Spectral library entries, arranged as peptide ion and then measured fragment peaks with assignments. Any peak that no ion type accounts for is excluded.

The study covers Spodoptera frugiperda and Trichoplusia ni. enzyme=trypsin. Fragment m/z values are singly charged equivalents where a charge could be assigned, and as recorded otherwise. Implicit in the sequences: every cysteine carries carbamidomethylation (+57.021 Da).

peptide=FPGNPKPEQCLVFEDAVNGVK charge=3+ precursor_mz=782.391
120.081	100	imm F
129.102	33	y1-18
133.043	16	imm C(cam)
147.113	24	y1
217.134	25	a2
269.125	34	internal-PGN
303.203	17	y3
355.161	23	internal-PEQ
416.193	33	b4
417.246	37	y4
587.354	25	y6
702.381	33	y7
831.418	42	y8
978.487	89	y9
1077.559	42	y10
1155.527	30	b10
1240.618	20	a11
1268.608	16	b11
Probability: 99%

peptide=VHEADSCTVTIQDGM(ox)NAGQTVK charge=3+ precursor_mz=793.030
130.086	37	y1-17
147.113	73	y1
201.124	91	internal-TV
237.135	77	b2
329.182	62	internal-QTV
347.229	43	y3
366.179	49	b3
532.310	76	y5
552.245	36	b5
603.347	35	y6
639.273	48	b6
717.391	41	y7
799.303	38	b7
857.452	47	y9-64
882.340	100	b8-18
900.349	83	b8
921.445	48	y9
972.472	54	y10-64
999.418	49	b9
1036.472	69	y10
1082.459	58	b10-18
1100.465	32	b10
1146.521	32	y11-18
1147.506	42	y11-17
1164.531	39	y11
Probability: 99%

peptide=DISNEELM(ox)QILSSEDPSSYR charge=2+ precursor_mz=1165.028
175.119	9	y1
201.123	8	a2
202.082	4	internal-SN
229.118	4	b2
244.093	3	internal-NE
261.127	2	internal-LM(ox)
276.101	4	internal-M(ox)Q
331.125	5	internal-SNE
338.183	4	y2
373.133	3	internal-NEE
389.183	8	internal-LM(ox)Q
425.211	4	y3
460.166	3	internal-SNEE
512.247	2	y4
559.238	5	b5
591.291	2	y5-18
592.273	4	y5-17
609.299	100	y5
671.254	3	b6-17
688.275	4	b6
724.326	7	y6
784.340	3	b7-17
801.359	2	b7
853.367	3	y7
940.400	12	y8
1027.432	28	y9
1076.448	2	b9
1140.516	30	y10
1253.595	11	y11
1363.640	2	y12-18
1381.661	9	y12
1528.702	3	y13
1577.783	5	y14-64
Probability: 99%